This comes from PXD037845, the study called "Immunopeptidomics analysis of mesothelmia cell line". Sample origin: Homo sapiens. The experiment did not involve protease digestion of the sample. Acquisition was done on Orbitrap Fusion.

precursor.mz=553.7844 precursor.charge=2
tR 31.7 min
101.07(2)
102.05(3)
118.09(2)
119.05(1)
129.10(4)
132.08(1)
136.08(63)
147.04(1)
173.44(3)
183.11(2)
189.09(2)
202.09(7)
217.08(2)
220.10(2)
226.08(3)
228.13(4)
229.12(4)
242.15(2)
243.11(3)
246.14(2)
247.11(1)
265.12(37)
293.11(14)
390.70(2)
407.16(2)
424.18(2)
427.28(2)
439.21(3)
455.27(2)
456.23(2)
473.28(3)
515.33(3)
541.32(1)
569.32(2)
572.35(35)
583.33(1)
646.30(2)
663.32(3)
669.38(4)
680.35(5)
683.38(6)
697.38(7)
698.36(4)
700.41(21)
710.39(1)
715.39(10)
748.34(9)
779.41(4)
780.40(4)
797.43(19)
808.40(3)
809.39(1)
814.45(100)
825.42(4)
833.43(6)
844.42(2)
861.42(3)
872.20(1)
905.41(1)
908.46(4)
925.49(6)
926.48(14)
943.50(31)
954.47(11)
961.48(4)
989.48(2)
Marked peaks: 118.09 (y(1)), 246.14 (y(2)), 515.33 (y(4)), 572.35 (y(5)), 700.41 (y(6)), 814.45 (y(7)), 943.50 (y(8)), 293.11 (b(2)), 407.16 (b(3)), 748.34 (b(6)), 861.42 (b(7)), 989.48 (b(8)), 228.13 (y(2)-H2O), 229.12 (y(2)-NH3), 683.38 (y(6)-NH3), 797.43 (y(7)-NH3), 925.49 (y(8)-H2O), 926.48 (y(8)-NH3), 265.12 (a(2)), 833.43 (a(7)), 961.48 (a(8)), 242.15 (LQ internal), 243.11 (NQ internal), 455.27 (QGRL internal), 456.23 (NQGR internal), 101.07 (imm. Q), 102.05 (imm. E), 136.08 (imm. Y)
First choice: YENQGRLQV
Probability: 99%
Monoisotopic mass: 1105.5516 Da | Precursor neutral mass: 1105.554 Da | Stretches of unproven order: none